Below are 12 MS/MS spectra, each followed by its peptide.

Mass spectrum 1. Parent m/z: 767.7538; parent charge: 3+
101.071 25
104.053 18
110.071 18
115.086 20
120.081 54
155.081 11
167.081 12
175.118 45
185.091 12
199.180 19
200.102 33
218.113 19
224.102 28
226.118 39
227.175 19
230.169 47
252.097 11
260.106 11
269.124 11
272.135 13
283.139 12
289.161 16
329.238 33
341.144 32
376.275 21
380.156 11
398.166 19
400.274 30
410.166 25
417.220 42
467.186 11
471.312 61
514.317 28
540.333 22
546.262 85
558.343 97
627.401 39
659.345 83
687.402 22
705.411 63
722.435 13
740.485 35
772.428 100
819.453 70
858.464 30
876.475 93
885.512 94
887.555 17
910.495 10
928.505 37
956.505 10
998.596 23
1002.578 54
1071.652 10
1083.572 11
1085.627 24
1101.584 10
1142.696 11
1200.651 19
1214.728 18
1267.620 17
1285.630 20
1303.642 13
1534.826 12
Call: (tmt)-VAASFNGPQDSLLLIEQNR (high)
Assigned peaks:
101.071 25 imm Q
104.053 18 ?
110.071 18 ?
115.086 20 ?
120.081 54 imm F
155.081 11 internal GP
167.081 12 ?
175.118 45 y(1)
185.091 12 ?
199.180 19 internal LL-CO
200.102 33 ?
218.113 19 ?
224.102 28 ?
226.118 39 internal PQ
227.175 19 internal LL
230.169 47 cleaved tag
252.097 11 ?
260.106 11 ?
269.124 11 internal NGP
272.135 13 y(2)-NH3
283.139 12 internal GPQ
289.161 16 y(2)
329.238 33 b(1)
341.144 32 internal PQD
376.275 21 ?
380.156 11 ?
398.166 19 internal GPQD
400.274 30 b(2)
410.166 25 ?
417.220 42 y(3)
467.186 11 ?
471.312 61 b(3)
514.317 28 ?
540.333 22 b(4)-H2O
546.262 85 y(4)
558.343 97 b(4)
627.401 39 ?
659.345 83 y(5)
687.402 22 b(5)-H2O
705.411 63 b(5)
722.435 13 ?
740.485 35 ?
772.428 100 y(6)
819.453 70 b(6)
858.464 30 b(7)-H2O
876.475 93 b(7)
885.512 94 y(7)
887.555 17 ?
910.495 10 ?
928.505 37 ?
956.505 10 b(8)-NH3
998.596 23 y(8)
1002.578 54 ?
1071.652 10 ?
1083.572 11 b(9)-H2O
1085.627 24 y(9)
1101.584 10 b(9)
1142.696 11 ?
1200.651 19 y(10)
1214.728 18 ?
1267.620 17 ?
1285.630 20 b(11)-H2O
1303.642 13 b(11)
1534.826 12 ?

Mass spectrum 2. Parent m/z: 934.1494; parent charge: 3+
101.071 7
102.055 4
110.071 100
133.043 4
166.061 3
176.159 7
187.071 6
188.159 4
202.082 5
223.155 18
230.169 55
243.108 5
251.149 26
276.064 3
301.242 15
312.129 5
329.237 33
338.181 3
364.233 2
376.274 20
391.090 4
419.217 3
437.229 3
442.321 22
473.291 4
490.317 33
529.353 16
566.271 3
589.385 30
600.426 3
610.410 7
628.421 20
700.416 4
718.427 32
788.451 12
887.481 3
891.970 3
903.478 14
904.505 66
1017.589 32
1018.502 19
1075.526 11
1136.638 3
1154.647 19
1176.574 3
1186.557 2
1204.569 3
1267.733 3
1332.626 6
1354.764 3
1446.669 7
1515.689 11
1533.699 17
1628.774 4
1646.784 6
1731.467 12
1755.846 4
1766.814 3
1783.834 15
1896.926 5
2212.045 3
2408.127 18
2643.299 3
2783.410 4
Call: (tmt)-VISVC(cam)DDGEQNSIHLWEVNK(tmt) (high)
Assigned peaks:
101.071 7 imm Q
102.055 4 imm E
110.071 100 imm H
133.043 4 imm C(cam)
166.061 3 ?
176.159 7 ?
187.071 6 internal GE
188.159 4 ?
202.082 5 internal NS
223.155 18 internal IH-CO
230.169 55 cleaved tag
243.108 5 internal QN
251.149 26 internal IH
276.064 3 internal C(cam)D
301.242 15 a(1)
312.129 5 ?
329.237 33 b(1)
338.181 3 internal SIH
364.233 2 internal IHL
376.274 20 y(1)
391.090 4 internal C(cam)DD
419.217 3 ?
437.229 3 internal HLW
442.321 22 b(2)
473.291 4 y(2)-NH3
490.317 33 y(2)
529.353 16 b(3)
566.271 3 internal HLWE
589.385 30 y(3)
600.426 3 a(4)
610.410 7 b(4)-H2O
628.421 20 b(4)
700.416 4 y(4)-H2O
718.427 32 y(4)
788.451 12 b(5)
887.481 3 y(5)-NH3
891.970 3 y(13)²⁺
903.478 14 b(6)
904.505 66 y(5)
1017.589 32 y(6)
1018.502 19 b(7)
1075.526 11 b(8)
1136.638 3 y(7)-H2O
1154.647 19 y(7)
1176.574 3 a(9)
1186.557 2 b(9)-H2O
1204.569 3 b(9)
1267.733 3 y(8)
1332.626 6 b(10)
1354.764 3 y(9)
1446.669 7 b(11)
1515.689 11 b(12)-H2O
1533.699 17 b(12)
1628.774 4 b(13)-H2O
1646.784 6 b(13)
1731.467 12 ?
1755.846 4 a(14)
1766.814 3 b(14)-NH3
1783.834 15 b(14)
1896.926 5 b(15)
2212.045 3 b(17)
2408.127 18 b(19)-NH3
2643.299 3 ?
2783.410 4 ?

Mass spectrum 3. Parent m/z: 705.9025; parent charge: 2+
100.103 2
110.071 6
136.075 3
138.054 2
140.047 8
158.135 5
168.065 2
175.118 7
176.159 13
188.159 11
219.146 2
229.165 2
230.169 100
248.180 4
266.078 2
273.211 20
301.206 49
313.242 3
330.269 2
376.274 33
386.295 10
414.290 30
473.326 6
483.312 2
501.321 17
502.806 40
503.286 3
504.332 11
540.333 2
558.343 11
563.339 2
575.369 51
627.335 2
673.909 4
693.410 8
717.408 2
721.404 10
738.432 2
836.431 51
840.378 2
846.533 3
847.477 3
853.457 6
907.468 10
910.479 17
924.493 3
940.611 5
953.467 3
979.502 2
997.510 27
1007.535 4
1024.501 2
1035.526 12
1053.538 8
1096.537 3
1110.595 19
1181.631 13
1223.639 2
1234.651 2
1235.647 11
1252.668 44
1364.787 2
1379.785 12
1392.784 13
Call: (tmt)-ALSGYDAQK(tmt) (high)
Assigned peaks:
100.103 2 ?
110.071 6 ?
136.075 3 imm Y
138.054 2 ?
140.047 8 ?
158.135 5 ?
168.065 2 ?
175.118 7 ?
176.159 13 ?
188.159 11 ?
219.146 2 ?
229.165 2 ?
230.169 100 cleaved tag
248.180 4 ?
266.078 2 ?
273.211 20 a(1)
301.206 49 b(1)
313.242 3 ?
330.269 2 ?
376.274 33 y(1)
386.295 10 a(2)
414.290 30 b(2)
473.326 6 a(3)
483.312 2 b(3)-H2O
501.321 17 b(3)
502.806 40 ?
503.286 3 ?
504.332 11 y(2)
540.333 2 b(4)-H2O
558.343 11 b(4)
563.339 2 ?
575.369 51 y(3)
627.335 2 ?
673.909 4 ?
693.410 8 a(5)
717.408 2 ?
721.404 10 b(5)
738.432 2 ?
836.431 51 b(6)
840.378 2 ?
846.533 3 ?
847.477 3 ?
853.457 6 y(5)
907.468 10 b(7)
910.479 17 y(6)
924.493 3 ?
940.611 5 ?
953.467 3 ?
979.502 2 y(7)-H2O
997.510 27 y(7)
1007.535 4 a(8)
1024.501 2 ?
1035.526 12 b(8)
1053.538 8 ?
1096.537 3 ?
1110.595 19 y(8)
1181.631 13 ?
1223.639 2 ?
1234.651 2 ?
1235.647 11 ?
1252.668 44 ?
1364.787 2 ?
1379.785 12 ?
1392.784 13 ?

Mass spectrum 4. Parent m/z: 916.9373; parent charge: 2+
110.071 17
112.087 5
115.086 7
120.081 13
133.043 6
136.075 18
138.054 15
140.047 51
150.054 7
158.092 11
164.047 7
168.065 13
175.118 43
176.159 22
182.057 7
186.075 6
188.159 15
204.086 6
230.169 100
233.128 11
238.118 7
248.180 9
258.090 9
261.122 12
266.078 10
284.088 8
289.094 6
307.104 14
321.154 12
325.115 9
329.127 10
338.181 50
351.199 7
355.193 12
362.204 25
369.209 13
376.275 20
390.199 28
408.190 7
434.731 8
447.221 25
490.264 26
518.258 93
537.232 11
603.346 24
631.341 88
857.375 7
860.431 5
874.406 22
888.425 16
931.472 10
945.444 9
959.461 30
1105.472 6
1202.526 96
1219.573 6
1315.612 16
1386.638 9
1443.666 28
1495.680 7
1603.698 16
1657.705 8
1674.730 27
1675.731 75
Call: (tmt)-C(cam)GALPC(cam)APYFEYR (high)
Assigned peaks:
110.071 17 ?
112.087 5 imm R-NH3
115.086 7 ?
120.081 13 imm F
133.043 6 imm C(cam)
136.075 18 imm Y
138.054 15 ?
140.047 51 ?
150.054 7 ?
158.092 11 y(1)-NH3
164.047 7 ?
168.065 13 ?
175.118 43 y(1)
176.159 22 ?
182.057 7 ?
186.075 6 ?
188.159 15 ?
204.086 6 ?
230.169 100 cleaved tag
233.128 11 internal PY-CO
238.118 7 ?
248.180 9 ?
258.090 9 internal PC(cam)
261.122 12 internal PY
266.078 10 ?
284.088 8 ?
289.094 6 ?
307.104 14 ?
321.154 12 y(2)-NH3
325.115 9 ?
329.127 10 internal PC(cam)A
338.181 50 y(2)
351.199 7 ?
355.193 12 ?
362.204 25 a(1)
369.209 13 ?
376.275 20 ?
390.199 28 b(1)
408.190 7 internal PYF
434.731 8 ?
447.221 25 b(2)
490.264 26 a(3)
518.258 93 b(3)
537.232 11 internal PYFE
603.346 24 a(4)
631.341 88 b(4)
857.375 7 y(6)-NH3
860.431 5 a(6)
874.406 22 y(6)
888.425 16 b(6)
931.472 10 ?
945.444 9 y(7)
959.461 30 b(7)
1105.472 6 y(8)
1202.526 96 y(9)
1219.573 6 b(9)
1315.612 16 y(10)
1386.638 9 y(11)
1443.666 28 y(12)
1495.680 7 b(11)
1603.698 16 ?
1657.705 8 ?
1674.730 27 ?
1675.731 75 ?

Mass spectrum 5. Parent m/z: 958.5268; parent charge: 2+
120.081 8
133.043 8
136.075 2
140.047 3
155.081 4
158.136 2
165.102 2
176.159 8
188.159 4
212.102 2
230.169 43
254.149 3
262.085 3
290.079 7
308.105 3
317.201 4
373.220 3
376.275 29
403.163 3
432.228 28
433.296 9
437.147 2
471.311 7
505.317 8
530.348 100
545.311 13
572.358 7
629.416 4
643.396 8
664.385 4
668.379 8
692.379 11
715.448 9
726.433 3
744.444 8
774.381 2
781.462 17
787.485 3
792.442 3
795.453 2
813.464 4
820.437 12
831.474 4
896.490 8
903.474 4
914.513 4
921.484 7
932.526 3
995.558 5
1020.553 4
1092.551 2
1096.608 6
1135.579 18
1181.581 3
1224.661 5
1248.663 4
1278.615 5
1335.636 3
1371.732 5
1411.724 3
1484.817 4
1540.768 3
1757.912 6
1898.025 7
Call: (tmt)-SDLFQTVDLYEK(tmt) (high)
Assigned peaks:
120.081 8 imm F
133.043 8 ?
136.075 2 imm Y
140.047 3 ?
155.081 4 ?
158.136 2 ?
165.102 2 ?
176.159 8 ?
188.159 4 ?
212.102 2 ?
230.169 43 cleaved tag
254.149 3 ?
262.085 3 ?
290.079 7 ?
308.105 3 ?
317.201 4 b(1)
373.220 3 ?
376.275 29 y(1)
403.163 3 ?
432.228 28 b(2)
433.296 9 ?
437.147 2 ?
471.311 7 ?
505.317 8 y(2)
530.348 100 ?
545.311 13 b(3)
572.358 7 ?
629.416 4 ?
643.396 8 ?
664.385 4 a(4)
668.379 8 y(3)
692.379 11 b(4)
715.448 9 ?
726.433 3 ?
744.444 8 ?
774.381 2 ?
781.462 17 y(4)
787.485 3 ?
792.442 3 a(5)
795.453 2 ?
813.464 4 ?
820.437 12 b(5)
831.474 4 ?
896.490 8 y(5)
903.474 4 b(6)-H2O
914.513 4 ?
921.484 7 b(6)
932.526 3 ?
995.558 5 y(6)
1020.553 4 b(7)
1092.551 2 ?
1096.608 6 y(7)
1135.579 18 b(8)
1181.581 3 ?
1224.661 5 y(8)
1248.663 4 b(9)
1278.615 5 ?
1335.636 3 ?
1371.732 5 y(9)
1411.724 3 b(10)
1484.817 4 y(10)
1540.768 3 b(11)
1757.912 6 ?
1898.025 7 ?

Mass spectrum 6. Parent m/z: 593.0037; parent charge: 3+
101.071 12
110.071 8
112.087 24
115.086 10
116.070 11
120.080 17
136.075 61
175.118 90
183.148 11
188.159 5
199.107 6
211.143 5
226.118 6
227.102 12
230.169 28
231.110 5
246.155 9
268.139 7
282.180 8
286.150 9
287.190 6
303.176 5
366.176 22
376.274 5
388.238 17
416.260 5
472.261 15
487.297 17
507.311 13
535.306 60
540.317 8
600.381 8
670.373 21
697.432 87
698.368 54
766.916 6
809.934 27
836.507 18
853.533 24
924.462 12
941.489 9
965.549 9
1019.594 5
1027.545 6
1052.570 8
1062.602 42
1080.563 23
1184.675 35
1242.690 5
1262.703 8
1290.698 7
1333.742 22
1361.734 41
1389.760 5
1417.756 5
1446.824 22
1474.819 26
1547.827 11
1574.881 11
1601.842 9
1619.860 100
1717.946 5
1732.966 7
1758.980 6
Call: (tmt)-GTFYPERPIALQR (high)
Assigned peaks:
101.071 12 imm Q
110.071 8 ?
112.087 24 imm R-NH3
115.086 10 ?
116.070 11 ?
120.080 17 imm F
136.075 61 imm Y
175.118 90 y(1)
183.148 11 internal PI-CO
188.159 5 ?
199.107 6 internal PE-CO
211.143 5 internal PI
226.118 6 ?
227.102 12 internal PE
230.169 28 cleaved tag
231.110 5 ?
246.155 9 ?
268.139 7 ?
282.180 8 internal PIA
286.150 9 y(2)-NH3
287.190 6 b(1)
303.176 5 y(2)
366.176 22 ?
376.274 5 ?
388.238 17 b(2)
416.260 5 y(3)
472.261 15 ?
487.297 17 y(4)
507.311 13 a(3)
535.306 60 b(3)
540.317 8 y(9)²⁺
600.381 8 y(5)
670.373 21 a(4)
697.432 87 y(6)
698.368 54 b(4)
766.916 6 ?
809.934 27 ?
836.507 18 y(7)-NH3
853.533 24 y(7)
924.462 12 b(6)
941.489 9 ?
965.549 9 y(8)-NH3
1019.594 5 ?
1027.545 6 ?
1052.570 8 a(7)
1062.602 42 y(9)-NH3
1080.563 23 b(7)
1184.675 35 ?
1242.690 5 y(10)
1262.703 8 a(9)
1290.698 7 b(9)
1333.742 22 a(10)
1361.734 41 b(10)
1389.760 5 y(11)
1417.756 5 ?
1446.824 22 a(11)
1474.819 26 b(11)
1547.827 11 ?
1574.881 11 ?
1601.842 9 ?
1619.860 100 ?
1717.946 5 ?
1732.966 7 ?
1758.980 6 ?

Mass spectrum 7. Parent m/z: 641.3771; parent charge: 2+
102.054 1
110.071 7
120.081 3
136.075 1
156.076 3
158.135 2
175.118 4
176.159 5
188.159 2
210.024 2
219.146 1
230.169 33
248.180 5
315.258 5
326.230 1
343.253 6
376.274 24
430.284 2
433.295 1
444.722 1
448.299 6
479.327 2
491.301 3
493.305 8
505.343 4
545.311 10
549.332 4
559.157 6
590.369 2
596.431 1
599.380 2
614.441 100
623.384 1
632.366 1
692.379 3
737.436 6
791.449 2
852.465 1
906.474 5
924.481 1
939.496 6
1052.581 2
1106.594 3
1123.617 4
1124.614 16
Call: (tmt)-ISDFVDK(tmt) (high)
Assigned peaks:
102.054 1 ?
110.071 7 ?
120.081 3 imm F
136.075 1 ?
156.076 3 ?
158.135 2 ?
175.118 4 ?
176.159 5 ?
188.159 2 ?
210.024 2 ?
219.146 1 ?
230.169 33 cleaved tag
248.180 5 ?
315.258 5 a(1)
326.230 1 ?
343.253 6 b(1)
376.274 24 y(1)
430.284 2 b(2)
433.295 1 ?
444.722 1 ?
448.299 6 ?
479.327 2 ?
491.301 3 y(2)
493.305 8 ?
505.343 4 ?
545.311 10 b(3)
549.332 4 ?
559.157 6 ?
590.369 2 y(3)
596.431 1 ?
599.380 2 ?
614.441 100 ?
623.384 1 ?
632.366 1 precursor-H2O²⁺
692.379 3 b(4)
737.436 6 y(4)
791.449 2 b(5)
852.465 1 y(5)
906.474 5 b(6)
924.481 1 ?
939.496 6 y(6)
1052.581 2 ?
1106.594 3 ?
1123.617 4 ?
1124.614 16 ?

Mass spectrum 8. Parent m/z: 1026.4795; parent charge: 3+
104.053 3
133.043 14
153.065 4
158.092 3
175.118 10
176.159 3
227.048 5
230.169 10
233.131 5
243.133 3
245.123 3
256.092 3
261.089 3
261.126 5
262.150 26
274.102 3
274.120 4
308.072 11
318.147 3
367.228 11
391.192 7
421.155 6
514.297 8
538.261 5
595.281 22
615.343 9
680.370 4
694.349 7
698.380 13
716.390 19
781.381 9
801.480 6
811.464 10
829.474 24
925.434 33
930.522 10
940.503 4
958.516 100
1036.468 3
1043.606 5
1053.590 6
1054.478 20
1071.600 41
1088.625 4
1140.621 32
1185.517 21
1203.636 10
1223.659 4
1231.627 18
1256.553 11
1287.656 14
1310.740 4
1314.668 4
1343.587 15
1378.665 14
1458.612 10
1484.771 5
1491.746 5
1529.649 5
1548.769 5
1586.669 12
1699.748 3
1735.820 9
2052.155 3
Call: (tmt)-HFTTLEIC(cam)M(ox)LGADSAMEGSSVGFESR (high)
Assigned peaks:
104.053 3 imm M
133.043 14 imm C(cam)
153.065 4 ?
158.092 3 y(1)-NH3
175.118 10 y(1)
176.159 3 ?
227.048 5 ?
230.169 10 cleaved tag
233.131 5 internal M(ox)L-CO
243.133 3 internal LE
245.123 3 y(2)-NH3
256.092 3 internal ADS-H2O
261.089 3 internal ME
261.126 5 internal M(ox)L
262.150 26 y(2)
274.102 3 internal ADS
274.120 4 internal IC(cam)
308.072 11 internal C(cam)M(ox)
318.147 3 internal M(ox)LG
367.228 11 b(1)
391.192 7 y(3)
421.155 6 internal IC(cam)M(ox)
514.297 8 b(2)
538.261 5 y(4)
595.281 22 y(5)
615.343 9 b(3)
680.370 4 ?
694.349 7 y(6)
698.380 13 b(4)-H2O
716.390 19 b(4)
781.381 9 y(7)
801.480 6 a(5)
811.464 10 b(5)-H2O
829.474 24 b(5)
925.434 33 y(9)
930.522 10 a(6)
940.503 4 b(6)-H2O
958.516 100 b(6)
1036.468 3 y(10)-H2O
1043.606 5 a(7)
1053.590 6 b(7)-H2O
1054.478 20 y(10)
1071.600 41 b(7)
1088.625 4 ?
1140.621 32 ?
1185.517 21 y(11)
1203.636 10 a(8)
1223.659 4 ?
1231.627 18 b(8)
1256.553 11 y(12)
1287.656 14 ?
1310.740 4 ?
1314.668 4 b(9)-CH4SO
1343.587 15 y(13)
1378.665 14 b(9)
1458.612 10 y(14)
1484.771 5 b(11)-CH4SO
1491.746 5 b(10)
1529.649 5 y(15)
1548.769 5 b(11)
1586.669 12 y(16)
1699.748 3 y(17)
1735.820 9 ?
2052.155 3 ?

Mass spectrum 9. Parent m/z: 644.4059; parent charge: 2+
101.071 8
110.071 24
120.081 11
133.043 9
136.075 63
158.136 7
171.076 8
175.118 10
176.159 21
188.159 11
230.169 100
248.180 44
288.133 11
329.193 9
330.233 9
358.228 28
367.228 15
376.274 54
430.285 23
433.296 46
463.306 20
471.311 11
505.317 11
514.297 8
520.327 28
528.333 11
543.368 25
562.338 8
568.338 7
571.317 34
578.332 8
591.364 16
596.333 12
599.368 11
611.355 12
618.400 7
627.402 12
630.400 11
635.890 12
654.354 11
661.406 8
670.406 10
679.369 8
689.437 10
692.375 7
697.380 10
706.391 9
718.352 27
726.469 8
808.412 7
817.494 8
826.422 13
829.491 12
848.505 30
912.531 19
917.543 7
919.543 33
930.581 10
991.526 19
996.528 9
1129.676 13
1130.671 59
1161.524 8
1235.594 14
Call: (tmt)-QIQAIEK(tmt) (high)
Assigned peaks:
101.071 8 imm Q
110.071 24 ?
120.081 11 ?
133.043 9 ?
136.075 63 ?
158.136 7 ?
171.076 8 ?
175.118 10 ?
176.159 21 ?
188.159 11 ?
230.169 100 cleaved tag
248.180 44 ?
288.133 11 ?
329.193 9 ?
330.233 9 a(1)
358.228 28 b(1)
367.228 15 ?
376.274 54 y(1)
430.285 23 ?
433.296 46 ?
463.306 20 ?
471.311 11 b(2)
505.317 11 y(2)
514.297 8 ?
520.327 28 ?
528.333 11 ?
543.368 25 ?
562.338 8 ?
568.338 7 ?
571.317 34 ?
578.332 8 ?
591.364 16 ?
596.333 12 ?
599.368 11 b(3)
611.355 12 ?
618.400 7 y(3)
627.402 12 ?
630.400 11 ?
635.890 12 precursor-NH3²⁺
654.354 11 ?
661.406 8 ?
670.406 10 b(4)
679.369 8 ?
689.437 10 y(4)
692.375 7 ?
697.380 10 ?
706.391 9 ?
718.352 27 ?
726.469 8 ?
808.412 7 ?
817.494 8 y(5)
826.422 13 ?
829.491 12 ?
848.505 30 ?
912.531 19 b(6)
917.543 7 ?
919.543 33 ?
930.581 10 y(6)
991.526 19 ?
996.528 9 ?
1129.676 13 ?
1130.671 59 ?
1161.524 8 ?
1235.594 14 ?

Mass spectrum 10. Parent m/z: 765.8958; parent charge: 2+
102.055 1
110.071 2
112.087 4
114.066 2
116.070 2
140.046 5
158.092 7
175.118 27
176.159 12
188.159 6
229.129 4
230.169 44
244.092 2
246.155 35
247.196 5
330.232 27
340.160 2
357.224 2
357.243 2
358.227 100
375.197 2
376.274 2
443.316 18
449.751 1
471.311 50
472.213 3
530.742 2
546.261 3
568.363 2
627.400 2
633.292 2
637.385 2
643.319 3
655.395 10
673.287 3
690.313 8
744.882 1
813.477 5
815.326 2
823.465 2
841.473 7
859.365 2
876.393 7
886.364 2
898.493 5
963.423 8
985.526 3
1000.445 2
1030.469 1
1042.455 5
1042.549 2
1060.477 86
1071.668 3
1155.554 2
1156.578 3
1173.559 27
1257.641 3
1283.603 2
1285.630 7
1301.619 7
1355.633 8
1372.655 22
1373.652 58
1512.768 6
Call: (tmt)-QLPSWGSGNEAR (high)
Assigned peaks:
102.055 1 imm E
110.071 2 ?
112.087 4 imm R-NH3
114.066 2 ?
116.070 2 ?
140.046 5 ?
158.092 7 y(1)-NH3
175.118 27 y(1)
176.159 12 ?
188.159 6 ?
229.129 4 y(2)-NH3
230.169 44 cleaved tag
244.092 2 internal NE
246.155 35 y(2)
247.196 5 ?
330.232 27 a(1)
340.160 2 ?
357.224 2 ?
357.243 2 ?
358.227 100 b(1)
375.197 2 y(3)
376.274 2 ?
443.316 18 a(2)
449.751 1 ?
471.311 50 b(2)
472.213 3 y(4)-NH3
530.742 2 y(10)²⁺
546.261 3 y(5)
568.363 2 b(3)
627.400 2 a(4)
633.292 2 y(6)
637.385 2 b(4)-H2O
643.319 3 ?
655.395 10 b(4)
673.287 3 y(7)-NH3
690.313 8 y(7)
744.882 1 ?
813.477 5 a(5)
815.326 2 ?
823.465 2 b(5)-H2O
841.473 7 b(5)
859.365 2 y(8)-NH3
876.393 7 y(8)
886.364 2 ?
898.493 5 b(6)
963.423 8 y(9)
985.526 3 b(7)
1000.445 2 ?
1030.469 1 ?
1042.455 5 ?
1042.549 2 b(8)
1060.477 86 y(10)
1071.668 3 ?
1155.554 2 y(11)-H2O
1156.578 3 ?
1173.559 27 y(11)
1257.641 3 a(10)
1283.603 2 ?
1285.630 7 b(10)
1301.619 7 ?
1355.633 8 ?
1372.655 22 ?
1373.652 58 ?
1512.768 6 ?

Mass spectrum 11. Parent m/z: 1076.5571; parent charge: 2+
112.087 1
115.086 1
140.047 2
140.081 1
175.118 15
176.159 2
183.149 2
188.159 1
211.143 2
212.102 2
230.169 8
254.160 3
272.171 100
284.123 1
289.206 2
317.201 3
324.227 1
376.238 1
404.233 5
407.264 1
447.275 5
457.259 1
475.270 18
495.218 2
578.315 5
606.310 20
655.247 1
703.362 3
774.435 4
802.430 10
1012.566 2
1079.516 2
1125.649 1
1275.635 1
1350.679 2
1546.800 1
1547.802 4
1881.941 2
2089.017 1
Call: (tmt)-SSAMPVPIITC(cam)PNPADPR (high)
Assigned peaks:
112.087 1 imm R-NH3
115.086 1 ?
140.047 2 ?
140.081 1 ?
175.118 15 y(1)
176.159 2 ?
183.149 2 internal PI-CO
188.159 1 ?
211.143 2 internal PI
212.102 2 internal PN
230.169 8 cleaved tag
254.160 3 y(2)-H2O
272.171 100 y(2)
284.123 1 internal PAD
289.206 2 a(1)
317.201 3 b(1)
324.227 1 internal PII
376.238 1 a(2)
404.233 5 b(2)
407.264 1 internal PVPI
447.275 5 a(3)
457.259 1 b(3)-H2O
475.270 18 b(3)
495.218 2 internal PNPAD
578.315 5 a(4)
606.310 20 b(4)
655.247 1 ?
703.362 3 b(5)
774.435 4 a(6)
802.430 10 b(6)
1012.566 2 b(8)
1079.516 2 ?
1125.649 1 b(9)
1275.635 1 ?
1350.679 2 y(12)
1546.800 1 y(14)
1547.802 4 ?
1881.941 2 ?
2089.017 1 ?

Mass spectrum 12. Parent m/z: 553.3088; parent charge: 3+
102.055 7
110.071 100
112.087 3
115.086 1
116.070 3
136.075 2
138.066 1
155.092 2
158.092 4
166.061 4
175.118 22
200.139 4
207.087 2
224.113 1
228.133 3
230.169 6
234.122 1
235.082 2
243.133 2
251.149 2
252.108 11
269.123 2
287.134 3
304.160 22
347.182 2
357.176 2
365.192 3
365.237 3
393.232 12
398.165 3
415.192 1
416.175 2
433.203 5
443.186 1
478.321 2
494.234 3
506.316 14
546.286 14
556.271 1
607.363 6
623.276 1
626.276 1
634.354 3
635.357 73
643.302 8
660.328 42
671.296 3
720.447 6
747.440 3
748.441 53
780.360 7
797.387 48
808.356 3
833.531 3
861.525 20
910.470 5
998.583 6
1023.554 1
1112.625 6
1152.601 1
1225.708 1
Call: (tmt)-YLELIHNIEER (high)
Assigned peaks:
102.055 7 imm E
110.071 100 imm H
112.087 3 imm R-NH3
115.086 1 ?
116.070 3 ?
136.075 2 imm Y
138.066 1 ?
155.092 2 ?
158.092 4 y(1)-NH3
166.061 4 ?
175.118 22 y(1)
200.139 4 internal NI-CO
207.087 2 ?
224.113 1 internal HN-CO
228.133 3 internal NI
230.169 6 cleaved tag
234.122 1 ?
235.082 2 ?
243.133 2 internal LE
251.149 2 internal IH
252.108 11 internal HN
269.123 2 ?
287.134 3 y(2)-NH3
304.160 22 y(2)
347.182 2 ?
357.176 2 internal NIE
365.192 3 internal IHN
365.237 3 a(1)
393.232 12 b(1)
398.165 3 ?
415.192 1 y(3)-H2O
416.175 2 y(3)-NH3
433.203 5 y(3)
443.186 1 ?
478.321 2 a(2)
494.234 3 internal HNIE
506.316 14 b(2)
546.286 14 y(4)
556.271 1 ?
607.363 6 a(3)
623.276 1 ?
626.276 1 ?
634.354 3 ?
635.357 73 b(3)
643.302 8 y(5)-NH3
660.328 42 y(5)
671.296 3 ?
720.447 6 a(4)
747.440 3 ?
748.441 53 b(4)
780.360 7 y(6)-NH3
797.387 48 y(6)
808.356 3 ?
833.531 3 a(5)
861.525 20 b(5)
910.470 5 y(7)
998.583 6 b(6)
1023.554 1 y(8)
1112.625 6 b(7)
1152.601 1 y(9)
1225.708 1 b(8)

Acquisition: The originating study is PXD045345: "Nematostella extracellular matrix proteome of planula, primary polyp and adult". This sample is of Nematostella vectensis origin. The protein sample was treated with trypsin for digestion. MS used: Q Exactive.